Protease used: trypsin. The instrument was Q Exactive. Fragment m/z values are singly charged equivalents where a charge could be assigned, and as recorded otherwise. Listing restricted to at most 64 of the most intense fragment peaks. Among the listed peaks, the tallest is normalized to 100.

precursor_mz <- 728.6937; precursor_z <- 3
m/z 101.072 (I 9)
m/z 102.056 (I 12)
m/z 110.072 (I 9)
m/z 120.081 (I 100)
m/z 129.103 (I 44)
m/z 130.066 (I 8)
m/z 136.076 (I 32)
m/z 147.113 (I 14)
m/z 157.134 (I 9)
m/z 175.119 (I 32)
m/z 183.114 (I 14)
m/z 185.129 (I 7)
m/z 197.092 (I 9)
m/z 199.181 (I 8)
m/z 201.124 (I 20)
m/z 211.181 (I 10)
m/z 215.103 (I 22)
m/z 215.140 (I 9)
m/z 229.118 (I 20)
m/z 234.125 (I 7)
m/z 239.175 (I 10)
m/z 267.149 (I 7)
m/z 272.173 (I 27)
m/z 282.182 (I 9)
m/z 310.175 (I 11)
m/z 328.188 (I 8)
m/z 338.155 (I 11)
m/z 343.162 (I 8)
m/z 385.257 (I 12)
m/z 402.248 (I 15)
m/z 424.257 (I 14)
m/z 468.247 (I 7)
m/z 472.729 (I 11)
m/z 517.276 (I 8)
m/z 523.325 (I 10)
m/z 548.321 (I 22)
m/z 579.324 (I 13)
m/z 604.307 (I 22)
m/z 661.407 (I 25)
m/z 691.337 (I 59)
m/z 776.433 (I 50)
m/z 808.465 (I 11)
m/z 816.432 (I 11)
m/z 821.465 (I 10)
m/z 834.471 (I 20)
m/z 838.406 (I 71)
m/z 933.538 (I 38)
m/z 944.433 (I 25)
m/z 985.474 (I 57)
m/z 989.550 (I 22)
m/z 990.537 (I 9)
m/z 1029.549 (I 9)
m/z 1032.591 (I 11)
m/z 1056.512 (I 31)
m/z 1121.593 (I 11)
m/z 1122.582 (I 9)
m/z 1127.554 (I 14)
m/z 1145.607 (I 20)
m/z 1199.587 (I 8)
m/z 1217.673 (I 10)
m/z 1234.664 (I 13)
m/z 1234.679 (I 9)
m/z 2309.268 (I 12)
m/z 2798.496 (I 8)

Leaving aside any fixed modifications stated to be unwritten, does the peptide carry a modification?
None to report.

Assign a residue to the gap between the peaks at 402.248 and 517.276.
The gap comes to 115.028. The residue that fits is aspartate (D), residue mass 115.027.

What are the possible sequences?
MEKPTVEELAAFFSSDLNR, 99%

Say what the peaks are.
Imm-E = 102.056, Imm-F = 120.081, y1 = 175.119, int. DLN = 343.162, y3 = 402.248, b8 2+ = 472.729, y4 = 517.276, y5 = 604.307, y6 = 691.337, y7 = 838.406, b8 = 944.433, y8 = 985.474, y9 = 1056.512, y10 = 1127.554, b11 = 1199.587

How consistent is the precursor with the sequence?
m/z (calc) = 728.6929; error = +1.1 ppm.